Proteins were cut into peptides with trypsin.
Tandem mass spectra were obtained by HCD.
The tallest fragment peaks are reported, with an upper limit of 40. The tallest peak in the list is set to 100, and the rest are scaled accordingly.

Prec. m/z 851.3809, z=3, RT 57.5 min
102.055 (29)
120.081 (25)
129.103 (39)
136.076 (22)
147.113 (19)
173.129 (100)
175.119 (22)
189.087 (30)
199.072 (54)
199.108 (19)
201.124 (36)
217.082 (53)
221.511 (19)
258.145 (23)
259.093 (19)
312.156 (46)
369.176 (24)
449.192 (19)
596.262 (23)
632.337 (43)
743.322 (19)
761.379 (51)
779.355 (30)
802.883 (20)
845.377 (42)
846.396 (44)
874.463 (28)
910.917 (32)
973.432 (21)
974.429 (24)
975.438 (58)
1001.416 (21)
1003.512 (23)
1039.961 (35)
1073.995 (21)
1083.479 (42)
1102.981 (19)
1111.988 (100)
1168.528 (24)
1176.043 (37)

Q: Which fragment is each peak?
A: 102.055 = a1; 129.103 = y1-H2O; 147.113 = y1; 173.129 = internal-SL-CO; 189.087 = a2; 199.072 = b2-H2O; 201.124 = internal-SL; 217.082 = b2; 258.145 = internal-SLG; 259.093 = internal-EE; 312.156 = b3-H2O; 369.176 = b4-H2O; 632.337 = y5; 761.379 = y6; 779.355 = y20+++; 802.883 = y13++; 845.377 = precursor-H2O+++; 846.396 = y14++; 874.463 = y7; 910.917 = y15++; 975.438 = y16++; 1003.512 = y8; 1039.961 = y17++; 1083.479 = y18++; 1102.981 = y19-H2O++; 1111.988 = y19++; 1168.528 = y20++

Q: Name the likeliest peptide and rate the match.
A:
1) ESLGSEEESGKDWDELEEEARK (confident, 99%)